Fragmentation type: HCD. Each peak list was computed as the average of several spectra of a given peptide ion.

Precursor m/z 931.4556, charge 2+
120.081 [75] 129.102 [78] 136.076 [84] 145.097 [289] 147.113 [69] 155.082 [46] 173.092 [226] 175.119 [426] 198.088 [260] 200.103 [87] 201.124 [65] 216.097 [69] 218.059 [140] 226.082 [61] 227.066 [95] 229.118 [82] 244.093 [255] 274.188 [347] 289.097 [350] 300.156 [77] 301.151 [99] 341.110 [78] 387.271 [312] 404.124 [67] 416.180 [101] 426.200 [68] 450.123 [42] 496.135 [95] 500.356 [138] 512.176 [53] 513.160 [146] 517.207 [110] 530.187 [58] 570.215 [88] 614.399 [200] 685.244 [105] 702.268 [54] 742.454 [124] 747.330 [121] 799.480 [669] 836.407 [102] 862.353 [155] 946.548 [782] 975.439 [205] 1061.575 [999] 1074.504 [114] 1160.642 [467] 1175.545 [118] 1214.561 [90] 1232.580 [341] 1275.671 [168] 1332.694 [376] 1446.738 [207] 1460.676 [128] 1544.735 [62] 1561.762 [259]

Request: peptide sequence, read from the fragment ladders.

The neutral mass of the precursor (m/z 931.4556, 2+) is 1860.897 Da.

Start at 19.018 (water plus a proton) and follow the y series from the C-terminus:
y1 175.119: +156.101 = R
y2 274.188: +99.069 = V
y3 387.271: +113.083 = L/I
y4 500.356: +113.085 = L/I
y5 614.399: +114.043 = N
y6 742.454: +128.055 = Q
y7 799.480: +57.026 = G
y8 946.548: +147.068 = F
y9 1061.575: +115.027 = D
y10 1160.642: +99.067 = V
y11 1275.671: +115.029 = D
y12 1332.694: +57.023 = G
y13 1446.738: +114.044 = N
y14 1561.762: +115.024 = D
Subtract the last y ion from the whole peptide (MH+): 300.14 = possibly H + Y, or N + W

b series, N-terminal end first, starting from the mass of a proton (1.007):
b2 173.092: +172.085 = possibly A + T
b3 301.151: +128.059 = Q
b4 416.180: +115.029 = D
b 702.268: +286.088 = residues not identified by this step

What the steps support is [172.085 Da]QDNGDVDFGQNLLVR; they leave the rest open. L is written for L/I.

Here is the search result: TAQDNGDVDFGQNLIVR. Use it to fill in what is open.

172.085 Da is TA, whose residues add up to 172.085.
Peptide mass: 1860.897 Da (calculated).

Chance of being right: 99%
Peak assignments: 175.119 [y1] | 274.188 [y2] | 387.271 [y3] | 500.356 [y4] | 614.399 [y5] | 742.454 [y6] | 799.480 [y7] | 946.548 [y8] | 1061.575 [y9] | 1160.642 [y10] | 1275.671 [y11] | 1332.694 [y12] | 1446.738 [y13] | 1561.762 [y14] | 173.092 [b2] | 301.151 [b3] | 416.180 [b4] | 702.268 [b7] | 1544.735 [y14-NH3] | 836.407 [y15-H2O++] | 155.082 [b2-H2O] | 570.215 [b6-NH3] | 685.244 [b7-NH3] | 145.097 [a2] | 200.103 [AQ internal] | 216.097 [QD-CO internal] | 244.093 [QD internal] | 120.081 [Imm-F]